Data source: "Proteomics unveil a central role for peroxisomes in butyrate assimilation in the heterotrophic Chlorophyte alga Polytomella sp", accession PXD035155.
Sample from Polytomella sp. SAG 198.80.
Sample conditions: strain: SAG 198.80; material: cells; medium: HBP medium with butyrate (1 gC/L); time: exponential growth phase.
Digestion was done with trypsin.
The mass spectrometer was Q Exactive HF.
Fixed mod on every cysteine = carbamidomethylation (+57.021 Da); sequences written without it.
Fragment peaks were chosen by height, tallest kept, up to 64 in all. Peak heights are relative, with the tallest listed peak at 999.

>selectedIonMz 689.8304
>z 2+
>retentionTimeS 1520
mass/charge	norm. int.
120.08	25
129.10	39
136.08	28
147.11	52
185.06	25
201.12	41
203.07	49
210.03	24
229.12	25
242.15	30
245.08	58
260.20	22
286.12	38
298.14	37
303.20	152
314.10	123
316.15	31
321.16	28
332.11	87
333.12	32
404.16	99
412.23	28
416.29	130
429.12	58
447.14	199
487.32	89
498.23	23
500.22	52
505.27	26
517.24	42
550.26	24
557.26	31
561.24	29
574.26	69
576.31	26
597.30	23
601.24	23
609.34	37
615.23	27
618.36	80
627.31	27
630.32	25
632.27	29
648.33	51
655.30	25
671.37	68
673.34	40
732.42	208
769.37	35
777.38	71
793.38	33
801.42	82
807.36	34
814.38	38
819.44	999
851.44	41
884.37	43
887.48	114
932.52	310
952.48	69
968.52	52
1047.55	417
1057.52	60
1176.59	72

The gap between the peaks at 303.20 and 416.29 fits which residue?
The gap amounts to 113.09; the matching residue is leucine or isoleucine (L/I) at residue mass 113.08.

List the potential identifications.
DSEDISNMAIGVK
Estimated confidence: high

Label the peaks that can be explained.
129.10 is y1-H2O | 147.11 is y1 | 185.06 is b2-H2O | 201.12 is internal IS | 203.07 is b2 | 229.12 is internal DI | 242.15 is internal AIG | 245.08 is internal ED | 298.14 is internal DIS-H2O | 303.20 is y3 | 314.10 is b3-H2O | 316.15 is internal DIS | 332.11 is b3 | 333.12 is internal SNM | 404.16 is internal SNMA | 416.29 is y4 | 429.12 is b4-H2O | 447.14 is b4 | 487.32 is y5 | 618.36 is y6 | 819.44 is y8 | 932.52 is y9 | 1047.55 is y10 | 1176.59 is y11

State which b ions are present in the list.
b2, b3 and b4.